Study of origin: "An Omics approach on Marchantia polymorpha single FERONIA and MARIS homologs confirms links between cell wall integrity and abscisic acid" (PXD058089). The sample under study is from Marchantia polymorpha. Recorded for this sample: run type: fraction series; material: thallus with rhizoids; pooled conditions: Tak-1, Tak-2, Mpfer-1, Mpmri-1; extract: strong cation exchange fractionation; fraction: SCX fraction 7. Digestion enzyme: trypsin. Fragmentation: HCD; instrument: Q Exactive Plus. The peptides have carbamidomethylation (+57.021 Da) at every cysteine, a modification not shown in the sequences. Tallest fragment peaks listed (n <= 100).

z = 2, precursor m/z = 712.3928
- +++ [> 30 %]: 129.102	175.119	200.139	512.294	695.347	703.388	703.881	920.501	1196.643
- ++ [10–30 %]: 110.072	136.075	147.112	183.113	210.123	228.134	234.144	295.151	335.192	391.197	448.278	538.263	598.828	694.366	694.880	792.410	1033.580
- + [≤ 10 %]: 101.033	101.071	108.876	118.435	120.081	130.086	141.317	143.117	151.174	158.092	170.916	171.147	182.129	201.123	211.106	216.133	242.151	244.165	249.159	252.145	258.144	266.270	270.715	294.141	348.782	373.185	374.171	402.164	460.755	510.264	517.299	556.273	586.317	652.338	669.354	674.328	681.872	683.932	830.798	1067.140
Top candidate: QVYLKNTELTSK [99%]
Mods: none; Calculated monoisotopic mass: 1422.7718 Da; Explained intensity: 61%; Neutral mass: 1422.771 Da
Peak identities:
a1	101.071
y1-H2O	129.102
y1-NH3	130.086
immonium Y	136.075
y1	147.112
a2	200.139
b2-H2O	210.123
b2-NH3	211.106
y2-H2O	216.133
b2	228.134
y2	234.144
y3	335.192
b3-H2O	373.185
b3-NH3	374.171
b3	391.197
y4	448.278
y8++	460.755
y9++	517.299
y10++	598.828
precursor-H2O++	703.388
precursor-NH3++	703.881
y7	792.410
y8	920.501
y9	1033.580
y10	1196.643